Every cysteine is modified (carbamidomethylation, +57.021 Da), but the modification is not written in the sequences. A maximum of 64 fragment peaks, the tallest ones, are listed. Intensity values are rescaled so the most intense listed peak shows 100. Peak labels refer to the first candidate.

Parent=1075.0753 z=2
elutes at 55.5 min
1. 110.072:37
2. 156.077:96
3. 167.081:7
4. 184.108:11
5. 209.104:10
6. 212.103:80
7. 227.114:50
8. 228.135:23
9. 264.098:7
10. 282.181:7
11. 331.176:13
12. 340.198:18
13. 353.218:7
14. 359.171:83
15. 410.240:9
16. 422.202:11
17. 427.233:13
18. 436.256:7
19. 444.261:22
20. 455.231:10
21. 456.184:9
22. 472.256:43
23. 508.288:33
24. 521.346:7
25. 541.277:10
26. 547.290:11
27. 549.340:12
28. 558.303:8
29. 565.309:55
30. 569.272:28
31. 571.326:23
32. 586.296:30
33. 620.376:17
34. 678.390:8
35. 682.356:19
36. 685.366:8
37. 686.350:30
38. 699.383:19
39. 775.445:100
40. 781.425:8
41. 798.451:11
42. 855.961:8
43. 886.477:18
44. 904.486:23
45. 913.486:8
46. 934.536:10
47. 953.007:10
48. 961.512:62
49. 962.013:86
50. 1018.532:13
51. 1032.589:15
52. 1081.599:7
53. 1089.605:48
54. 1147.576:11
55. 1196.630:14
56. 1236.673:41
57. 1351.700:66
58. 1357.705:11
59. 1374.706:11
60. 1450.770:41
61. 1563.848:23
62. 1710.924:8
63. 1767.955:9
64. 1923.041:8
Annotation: 156.08 -> y(1)+; 227.11 -> y(2)+; 340.20 -> y(3)+; 508.29 -> y(5)+; 565.31 -> y(6)+; 678.39 -> y(7)+; 775.45 -> y(8)+; 904.49 -> y(9)+; 1032.59 -> y(10)+; 1089.61 -> y(11)+; 1236.67 -> y(12)+; 1351.70 -> y(13)+; 1450.77 -> y(14)+; 1563.85 -> y(15)+; 1710.92 -> y(16)+; 855.96 -> y(16)++; 961.51 -> y(18)++; 1018.53 -> y(19)++; 228.14 -> b(2)+; 586.30 -> b(5)+; 699.38 -> b(6)+; 798.45 -> b(7)+; 1374.71 -> b(12)+; 1923.04 -> b(18)+; 209.10 -> y(2)-H2O+; 886.48 -> y(9)-H2O+; 422.20 -> b(4)-NH3+; 569.27 -> b(5)-NH3+; 682.36 -> b(6)-NH3+; 781.43 -> b(7)-NH3+; 558.30 -> a(5)+; 184.11 -> NP-CO internal; 212.10 -> NP internal; 282.18 -> PAL internal; 353.22 -> PALA internal; 359.17 -> PNF internal; 436.26 -> PLGPA internal; 472.26 -> PNFL internal; 549.34 -> PLGPAL internal; 571.33 -> PNFLV internal; 686.35 -> PNFLVD internal; 110.07 -> Imm-H; 962.01 -> y(18)++ M+1
Potential peptides:
1. LNPNFLVDFGKEPLGPALAH	0.99
Formula: C101H153N25O27 | Mass error: -0.3 ppm | Cleavages seen: 17 of 19 | From protein: Methanethiol oxidase (SELENBP1, Q13228) | Residues: 438-457 | Order not fixed by the main ion series: P3-N4, P16-A17

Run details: The sample was obtained from Homo sapiens. The fragments were produced by HCD.